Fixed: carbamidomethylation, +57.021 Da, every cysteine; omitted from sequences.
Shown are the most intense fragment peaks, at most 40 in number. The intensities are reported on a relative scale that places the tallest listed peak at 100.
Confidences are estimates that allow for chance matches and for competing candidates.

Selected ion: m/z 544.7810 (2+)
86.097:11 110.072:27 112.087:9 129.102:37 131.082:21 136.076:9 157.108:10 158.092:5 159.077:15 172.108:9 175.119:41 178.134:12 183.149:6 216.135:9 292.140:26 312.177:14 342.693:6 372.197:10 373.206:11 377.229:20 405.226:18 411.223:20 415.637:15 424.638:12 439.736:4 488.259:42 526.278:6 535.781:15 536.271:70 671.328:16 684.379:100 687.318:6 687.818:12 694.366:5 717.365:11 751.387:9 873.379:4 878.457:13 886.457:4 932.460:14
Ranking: {"RGSAPGPAGYR": 0.99}
Theoretical neutral mass: 1087.5523 Da | Precursor error: -4.4 ppm | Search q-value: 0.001 | Neutral mass: 1087.547 Da
Fragment ions:
- y1, 175.119
- y7, 717.365
- y10, 932.460
- b4, 372.197
- b6, 526.278
- b8, 694.366
- b9, 751.387
- y1-H2O, 157.108
- y1-NH3, 158.092
- p-H2O++, 535.781
- p-NH3++, 536.271
- immonium R-NH3, 112.087
- immonium Y, 136.076
Likely co-fragmented peptide: LPGHPVGQQR, charge 2, m/z 544.80; its peaks: b4 405.226, y4 488.259, y6 684.379, y8 878.457

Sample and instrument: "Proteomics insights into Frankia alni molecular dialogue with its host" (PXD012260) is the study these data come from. Sample from Frankia alni ACN14a. Sample conditions: strain: ACN14a. Enzymatic digestion was performed using trypsin. The spectra were recorded on Q Exactive.